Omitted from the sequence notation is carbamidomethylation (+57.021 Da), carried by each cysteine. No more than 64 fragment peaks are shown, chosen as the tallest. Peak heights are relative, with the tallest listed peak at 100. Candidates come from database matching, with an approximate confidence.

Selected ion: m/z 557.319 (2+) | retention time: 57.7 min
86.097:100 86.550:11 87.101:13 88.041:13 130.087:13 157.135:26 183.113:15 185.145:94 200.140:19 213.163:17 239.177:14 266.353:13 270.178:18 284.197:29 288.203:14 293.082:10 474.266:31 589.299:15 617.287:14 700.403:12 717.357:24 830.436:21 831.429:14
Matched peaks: imm(L/I) (86.097), imm(L/I) iso1 (87.101), a2 (157.135), b3 (284.197), y2 (288.203), y4 (474.266), y5 (589.299), y6 (717.357), y7 (830.436)
Likeliest peptide: IAVLQDGEIR (0.99)
Intensity explained: 50% | Bond coverage: 5 of 9 | Species: Streptococcus pneumoniae

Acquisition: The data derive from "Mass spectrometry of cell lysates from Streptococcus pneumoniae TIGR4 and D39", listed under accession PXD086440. The study covers Streptococcus pneumoniae TIGR4 and Streptococcus pneumoniae D39. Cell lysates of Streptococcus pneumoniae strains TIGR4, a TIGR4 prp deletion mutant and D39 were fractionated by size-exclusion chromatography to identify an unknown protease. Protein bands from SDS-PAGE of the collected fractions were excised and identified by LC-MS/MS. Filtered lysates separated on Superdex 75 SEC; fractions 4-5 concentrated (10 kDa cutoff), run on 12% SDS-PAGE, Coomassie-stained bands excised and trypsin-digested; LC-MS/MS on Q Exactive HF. The proteins had been digested by trypsin. Spectra were acquired on Q Exactive HF.